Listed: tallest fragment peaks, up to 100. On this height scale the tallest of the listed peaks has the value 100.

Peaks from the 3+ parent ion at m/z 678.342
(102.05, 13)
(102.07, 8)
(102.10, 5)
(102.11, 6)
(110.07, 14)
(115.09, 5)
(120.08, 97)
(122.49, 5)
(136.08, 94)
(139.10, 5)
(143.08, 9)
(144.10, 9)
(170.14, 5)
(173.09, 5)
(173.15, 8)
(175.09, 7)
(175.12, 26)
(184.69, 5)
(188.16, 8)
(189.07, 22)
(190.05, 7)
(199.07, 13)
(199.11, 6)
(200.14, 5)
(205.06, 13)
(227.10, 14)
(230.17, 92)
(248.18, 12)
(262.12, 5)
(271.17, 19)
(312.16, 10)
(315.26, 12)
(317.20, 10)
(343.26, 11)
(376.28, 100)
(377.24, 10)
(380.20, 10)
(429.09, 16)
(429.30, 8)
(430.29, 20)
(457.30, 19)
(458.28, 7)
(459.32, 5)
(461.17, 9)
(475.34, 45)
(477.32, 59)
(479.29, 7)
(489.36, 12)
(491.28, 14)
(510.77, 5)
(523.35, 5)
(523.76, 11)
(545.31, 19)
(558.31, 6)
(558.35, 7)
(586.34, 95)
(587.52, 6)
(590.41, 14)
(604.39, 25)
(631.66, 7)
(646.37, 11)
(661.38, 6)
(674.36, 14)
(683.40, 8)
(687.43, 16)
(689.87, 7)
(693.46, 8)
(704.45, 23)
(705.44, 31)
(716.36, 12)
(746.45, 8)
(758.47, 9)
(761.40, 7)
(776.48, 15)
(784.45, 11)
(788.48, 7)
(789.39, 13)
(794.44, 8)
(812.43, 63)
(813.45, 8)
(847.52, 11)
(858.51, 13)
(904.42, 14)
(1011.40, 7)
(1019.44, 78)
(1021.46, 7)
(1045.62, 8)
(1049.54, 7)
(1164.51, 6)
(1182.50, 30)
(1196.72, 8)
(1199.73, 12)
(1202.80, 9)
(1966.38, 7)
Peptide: [+229.1629]-SIDEDDDYFNLTK[+229.1629] (confidence 99%)
Molecular formula: C84[13C]8H139N17[15N]2O32; Backbone bonds with an ion: 12 of 12; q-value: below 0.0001; Source protein: Serine/threonine-protein phosphatase CPPED1 (Cpped1, Q66H71); Location: 212-224; Taxon: Rattus norvegicus; Precursor neutral mass: 2032.004 Da; Order not fixed by the main ion series: none
Marked peaks: 376.28 is y1; 477.32 is y2; 590.41 is y3; 704.45 is y4; 317.20 is b1; 430.29 is b2; 545.31 is b3; 674.36 is b4; 789.39 is b5; 904.42 is b6; 1019.44 is b7; 1182.50 is b8; 459.32 is y2-H2O; 687.43 is y4-NH3; 1164.51 is b8-H2O; 102.05 is imm. E; 120.08 is imm. F; 136.08 is imm. Y; 230.17 is whole tag

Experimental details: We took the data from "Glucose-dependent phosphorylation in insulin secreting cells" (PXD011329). Source species: Rattus norvegicus. The sample: strain: INS-1E; material: cell lysate; medium: Krebs-Ringer bicarbonate HEPES buffer; multiplexed conditions: high glucose 16.7 mM and low glucose 2.5 mM at 5, 30 and 60 min. Cleavage enzyme: trypsin. Run on LTQ Orbitrap Elite.